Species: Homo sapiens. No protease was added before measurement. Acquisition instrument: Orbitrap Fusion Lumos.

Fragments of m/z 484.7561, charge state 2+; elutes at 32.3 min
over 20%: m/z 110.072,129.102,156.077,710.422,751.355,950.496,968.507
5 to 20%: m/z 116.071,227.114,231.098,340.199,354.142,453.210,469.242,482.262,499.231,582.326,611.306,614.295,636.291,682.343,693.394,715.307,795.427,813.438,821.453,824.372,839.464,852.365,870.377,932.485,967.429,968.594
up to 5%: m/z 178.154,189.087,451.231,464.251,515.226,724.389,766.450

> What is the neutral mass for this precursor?
Taking the proton mass 1.00728 off the m/z and then multiplying by 2 gives 967.498 Da.

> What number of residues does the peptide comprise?
Peptide length = 8 residues.

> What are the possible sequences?
- EEKIEIAH (prob. 99%)

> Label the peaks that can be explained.
110.072  immonium H
156.077  y1
227.114  y2
231.098  a2
340.199  y3
451.231  y4-H2O
469.242  y4
482.262  b4-H2O
582.326  y5
611.306  b5-H2O
693.394  y6-NH3
710.422  y6
724.389  b6-H2O
795.427  b7-H2O
813.438  b7
821.453  y7-H2O
839.464  y7
968.507  precursor
Another precursor seems to contribute: SEHVFDHP (2+), giving y1 116.071, b3 354.142, b4 453.210, y4 515.226, y5 614.295, b6 715.307, y6 751.355, b7 852.365